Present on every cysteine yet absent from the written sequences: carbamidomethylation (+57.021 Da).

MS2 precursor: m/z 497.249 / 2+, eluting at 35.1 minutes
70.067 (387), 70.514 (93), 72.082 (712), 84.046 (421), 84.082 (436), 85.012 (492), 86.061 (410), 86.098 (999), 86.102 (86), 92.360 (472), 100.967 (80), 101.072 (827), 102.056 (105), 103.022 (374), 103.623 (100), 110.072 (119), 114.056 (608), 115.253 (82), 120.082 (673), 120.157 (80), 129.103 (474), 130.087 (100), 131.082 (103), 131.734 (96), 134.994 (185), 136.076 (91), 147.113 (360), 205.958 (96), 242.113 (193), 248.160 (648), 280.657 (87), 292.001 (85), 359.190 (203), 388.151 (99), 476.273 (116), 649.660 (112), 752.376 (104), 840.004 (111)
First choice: (ac)-AQEFVETK
P(correct): 98%
Elemental formula: C44H68N10O16
Bond coverage: 5 of 7
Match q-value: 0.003
Protein match: Glutaredoxin-1 (glrx, A0A1S3L974)
Protein positions: 2-9
Precursor neutral mass: 992.483 Da
Residues the ladder does not order: E3-F4, V5-E6
Explained peaks: {"y1": 147.113, "y2": 248.160, "y4": 476.273, "y6": 752.376, "b1": 114.056, "b2": 242.113, "y1-H2O": 129.103, "y1-NH3": 130.087, "y3-H2O": 359.190, "a1": 86.061, "Imm-V": 72.082, "Imm-E-H2O": 84.046, "Imm-K-NH3": 84.082, "Imm-Q": 101.072, "Imm-E": 102.056, "Imm-F": 120.082}

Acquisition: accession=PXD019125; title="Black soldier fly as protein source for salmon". organism=Salmo salar. The sample: material: skin mucus; time: 7 weeks of feeding. Proteolysis: trypsin. The instrument was Q Exactive, and the fragmentation method was HCD.